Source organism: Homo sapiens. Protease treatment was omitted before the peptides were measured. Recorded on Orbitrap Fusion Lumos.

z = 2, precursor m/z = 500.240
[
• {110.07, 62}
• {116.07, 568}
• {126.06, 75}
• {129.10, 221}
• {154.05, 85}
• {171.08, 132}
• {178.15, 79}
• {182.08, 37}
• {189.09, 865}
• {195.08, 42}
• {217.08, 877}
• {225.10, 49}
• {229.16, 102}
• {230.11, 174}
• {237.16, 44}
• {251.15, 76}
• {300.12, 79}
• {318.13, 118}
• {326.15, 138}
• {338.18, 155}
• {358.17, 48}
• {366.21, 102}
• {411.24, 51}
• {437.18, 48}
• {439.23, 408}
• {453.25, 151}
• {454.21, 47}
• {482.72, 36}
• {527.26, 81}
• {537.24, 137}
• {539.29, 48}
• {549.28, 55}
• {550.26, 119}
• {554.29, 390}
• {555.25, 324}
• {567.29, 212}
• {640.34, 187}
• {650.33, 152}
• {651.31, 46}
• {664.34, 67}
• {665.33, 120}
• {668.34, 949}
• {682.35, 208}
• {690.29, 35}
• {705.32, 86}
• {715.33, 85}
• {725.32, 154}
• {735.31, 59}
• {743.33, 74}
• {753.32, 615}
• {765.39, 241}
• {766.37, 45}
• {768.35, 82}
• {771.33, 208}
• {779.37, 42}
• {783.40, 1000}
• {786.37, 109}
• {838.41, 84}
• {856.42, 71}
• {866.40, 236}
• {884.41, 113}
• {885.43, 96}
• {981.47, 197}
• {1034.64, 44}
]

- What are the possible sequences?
  SETQTSHLP
ID confidence: secure, 99%

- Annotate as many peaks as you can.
  y1 116.07; y2 229.16; y3 366.21; y4 453.25; y5 554.29; y6 682.35; y7 783.40; b2 217.08; b3 318.13; b7 771.33; b8 884.41; y6-H2O 664.34; y6-NH3 665.33; y7-H2O 765.39; y7-NH3 766.37; b3-H2O 300.12; b7-H2O 753.32; b8-H2O 866.40; a2 189.09; a7 743.33; a8 856.42; internal-SH 225.10; internal-TQ 230.11; internal-HL 251.15; internal-TSH 326.15; internal-SHL 338.18; internal-TSHL 439.23; internal-QTSH 454.21; imm(H) 110.07

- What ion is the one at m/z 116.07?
  Identity of m/z 116.07: y1 - the last residue (P), charge 1+.

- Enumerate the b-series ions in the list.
  b2, b3, b7 and b8.